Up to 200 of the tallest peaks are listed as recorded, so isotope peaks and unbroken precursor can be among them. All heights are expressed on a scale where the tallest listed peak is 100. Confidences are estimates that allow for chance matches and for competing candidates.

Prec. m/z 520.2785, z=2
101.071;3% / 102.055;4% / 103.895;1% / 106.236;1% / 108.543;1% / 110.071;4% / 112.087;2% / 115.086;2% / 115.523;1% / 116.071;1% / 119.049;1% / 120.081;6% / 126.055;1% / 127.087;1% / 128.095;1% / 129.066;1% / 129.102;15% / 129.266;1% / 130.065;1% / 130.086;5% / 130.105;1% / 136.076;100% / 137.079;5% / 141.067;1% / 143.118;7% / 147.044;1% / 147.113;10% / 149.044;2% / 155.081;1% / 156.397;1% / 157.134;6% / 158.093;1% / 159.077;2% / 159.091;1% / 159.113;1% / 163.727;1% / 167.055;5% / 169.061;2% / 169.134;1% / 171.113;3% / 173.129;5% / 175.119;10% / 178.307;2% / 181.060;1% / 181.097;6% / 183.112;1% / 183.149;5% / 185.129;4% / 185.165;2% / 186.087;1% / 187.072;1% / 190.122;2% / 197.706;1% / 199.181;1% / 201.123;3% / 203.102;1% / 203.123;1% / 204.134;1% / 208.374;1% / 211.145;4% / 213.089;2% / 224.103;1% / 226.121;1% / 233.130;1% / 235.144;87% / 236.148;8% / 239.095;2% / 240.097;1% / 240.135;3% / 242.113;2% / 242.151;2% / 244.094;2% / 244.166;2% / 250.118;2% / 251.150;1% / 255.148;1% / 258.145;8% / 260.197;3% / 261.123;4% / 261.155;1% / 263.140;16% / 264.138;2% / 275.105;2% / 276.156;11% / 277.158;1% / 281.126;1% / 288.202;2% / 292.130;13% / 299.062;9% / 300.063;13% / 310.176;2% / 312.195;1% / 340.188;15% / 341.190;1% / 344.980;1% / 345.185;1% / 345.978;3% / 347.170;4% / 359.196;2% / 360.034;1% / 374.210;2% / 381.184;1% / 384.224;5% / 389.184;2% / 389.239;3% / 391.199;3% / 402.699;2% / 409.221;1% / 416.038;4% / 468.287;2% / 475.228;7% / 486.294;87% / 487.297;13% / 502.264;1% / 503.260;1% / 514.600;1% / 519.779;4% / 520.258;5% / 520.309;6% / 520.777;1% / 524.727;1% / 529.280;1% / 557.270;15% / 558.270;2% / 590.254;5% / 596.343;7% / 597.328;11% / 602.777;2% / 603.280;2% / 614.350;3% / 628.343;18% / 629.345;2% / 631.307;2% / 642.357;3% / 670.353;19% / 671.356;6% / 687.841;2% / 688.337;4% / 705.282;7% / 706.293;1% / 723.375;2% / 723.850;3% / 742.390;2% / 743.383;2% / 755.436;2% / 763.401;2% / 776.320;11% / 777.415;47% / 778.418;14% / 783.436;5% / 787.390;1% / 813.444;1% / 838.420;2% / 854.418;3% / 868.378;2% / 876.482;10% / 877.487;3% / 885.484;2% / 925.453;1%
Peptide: YVYQPLEK
Confidence: almost certain, 99%
Formula: C50H74N10O14 | Matched intensity: 59% | Bond coverage: 7 of 7 | Observed mass: 1038.542 Da
What each peak is:
101.071: immonium Q
102.055: immonium E
129.102: y1-H2O
130.086: y1-NH3
136.076: immonium Y
137.079: immonium Y isotope
147.113: y1
183.149: internal PL-CO
211.145: internal PL
226.121: internal QP
235.144: a2
236.148: a2 isotope
258.145: y2-H2O
263.140: b2
276.156: y2
277.158: y2 isotope
292.130: internal YQ
340.188: internal PLE
341.190: internal PLE isotope
389.184: internal YQP
389.239: y3
391.199: internal VYQ
468.287: y4-H2O
486.294: y4
487.297: y4 isotope
502.264: internal YQPL
596.343: y5-H2O
597.328: y5-NH3
614.350: y5
777.415: y6
778.418: y6 isotope
876.482: y7
877.487: y7 isotope

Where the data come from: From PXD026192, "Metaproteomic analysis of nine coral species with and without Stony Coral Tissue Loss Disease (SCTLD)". Enzyme: trypsin. The instrument was Orbitrap Fusion Lumos.